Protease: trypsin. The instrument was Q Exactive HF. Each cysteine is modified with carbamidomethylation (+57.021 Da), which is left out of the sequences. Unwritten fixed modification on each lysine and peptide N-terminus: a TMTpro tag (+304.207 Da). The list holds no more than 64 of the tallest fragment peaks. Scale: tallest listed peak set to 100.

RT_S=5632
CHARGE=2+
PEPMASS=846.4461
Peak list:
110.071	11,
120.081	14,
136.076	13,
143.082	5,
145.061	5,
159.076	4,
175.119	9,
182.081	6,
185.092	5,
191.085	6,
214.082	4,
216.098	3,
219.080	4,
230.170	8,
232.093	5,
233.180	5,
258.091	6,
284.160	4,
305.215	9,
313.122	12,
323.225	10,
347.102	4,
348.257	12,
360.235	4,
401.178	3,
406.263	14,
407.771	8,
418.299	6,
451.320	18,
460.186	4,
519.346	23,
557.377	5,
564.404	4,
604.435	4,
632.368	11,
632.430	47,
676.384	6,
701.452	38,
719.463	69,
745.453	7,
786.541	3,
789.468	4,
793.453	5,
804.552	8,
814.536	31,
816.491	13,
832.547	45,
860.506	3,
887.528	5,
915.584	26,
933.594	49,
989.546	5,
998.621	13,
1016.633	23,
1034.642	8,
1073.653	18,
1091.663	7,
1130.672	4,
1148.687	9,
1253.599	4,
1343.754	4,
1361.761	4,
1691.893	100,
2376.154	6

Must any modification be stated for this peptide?
No, none.

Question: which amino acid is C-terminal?
Tyrosine, Y.

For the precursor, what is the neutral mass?
A neutral mass of 1690.878 Da follows from (m/z − 1.00728) × 2.

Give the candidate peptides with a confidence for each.
TLLSITTGGSGSMY
Chance of being right: 99%

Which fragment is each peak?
{"136.076": "imm. Y", "145.061": "int GS", "159.076": "int TG", "182.081": "y1", "191.085": "int SM-28", "214.082": "int SGS-18", "216.098": "int TGG", "219.080": "int SM", "232.093": "int SGS", "305.215": "whole tag", "313.122": "y2", "406.263": "b1", "519.346": "b2", "604.435": "a3", "632.430": "b3", "701.452": "b4-18", "719.463": "b4", "804.552": "a5", "814.536": "b5-18", "832.547": "b5", "915.584": "b6-18", "933.594": "b6", "1016.633": "b7-18", "1034.642": "b7", "1073.653": "b8-18", "1091.663": "b8", "1130.672": "b9-18", "1148.687": "b9", "1361.761": "b12-18", "1691.893": "p"}

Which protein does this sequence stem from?
NAD(P)H dehydrogenase [quinone] 1 (Nqo1, P05982), residues 143 to 156.